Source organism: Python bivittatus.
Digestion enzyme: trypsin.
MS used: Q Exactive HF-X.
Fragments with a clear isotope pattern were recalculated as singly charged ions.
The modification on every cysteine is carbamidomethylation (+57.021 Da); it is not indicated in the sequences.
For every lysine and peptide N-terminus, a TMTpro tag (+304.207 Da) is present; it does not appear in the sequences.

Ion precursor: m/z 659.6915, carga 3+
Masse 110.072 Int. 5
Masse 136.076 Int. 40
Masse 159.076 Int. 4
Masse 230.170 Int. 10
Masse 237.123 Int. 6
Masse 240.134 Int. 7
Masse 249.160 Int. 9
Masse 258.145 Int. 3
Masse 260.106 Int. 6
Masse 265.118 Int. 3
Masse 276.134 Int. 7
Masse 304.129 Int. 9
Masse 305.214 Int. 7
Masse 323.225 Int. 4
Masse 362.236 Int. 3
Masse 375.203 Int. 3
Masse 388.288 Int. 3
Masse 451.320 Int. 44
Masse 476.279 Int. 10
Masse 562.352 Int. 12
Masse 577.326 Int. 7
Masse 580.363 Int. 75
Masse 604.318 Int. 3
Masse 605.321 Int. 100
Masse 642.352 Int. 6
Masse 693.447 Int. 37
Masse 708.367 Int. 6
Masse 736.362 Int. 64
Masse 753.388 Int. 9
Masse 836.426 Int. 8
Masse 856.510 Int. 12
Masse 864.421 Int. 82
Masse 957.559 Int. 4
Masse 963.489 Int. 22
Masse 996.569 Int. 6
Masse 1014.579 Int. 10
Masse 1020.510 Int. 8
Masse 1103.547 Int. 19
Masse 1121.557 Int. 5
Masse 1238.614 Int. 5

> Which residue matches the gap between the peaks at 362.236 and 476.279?
The spacing of 114.043 matches asparagine (N), whose residue mass is 114.043.

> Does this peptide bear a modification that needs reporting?
Modifications to report: none.

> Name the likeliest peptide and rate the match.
{"GNEMQVGTYIEK": "99%"}

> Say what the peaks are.
605.321 [b3] | 864.421 [b5] | 580.363 [y2] | 736.362 [b4] | 451.320 [y1] | 136.076 [imm. Y] | 693.447 [y3] | 963.489 [b6] | 1103.547 [b8-H2O] | 562.352 [y2-H2O] | 856.510 [y4] | 476.279 [b2] | 1014.579 [y6] | 836.426 [a5] | 1020.510 [b7] | 305.214 [cleaved tag] | 577.326 [a3] | 240.134 [internal VGT-H2O] | 708.367 [a4] | 996.569 [y6-H2O] | 260.106 [internal MQ] | 237.123 [internal TY-CO] | 1121.557 [b8] | 957.559 [y5] | 159.076 [internal GT] | 265.118 [internal TY] | 362.236 [b1] | 258.145 [internal VGT]

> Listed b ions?
b1, b2, b3, b4, b5, b6, b7 and b8.

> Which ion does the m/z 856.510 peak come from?
For m/z 856.510, the assignment is y4: the last 4 residues (YIEK), charge 1+.

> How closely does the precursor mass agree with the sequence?
With a calculated m/z of 659.6917, the error comes to -0.4 ppm.

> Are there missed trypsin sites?
No site was missed.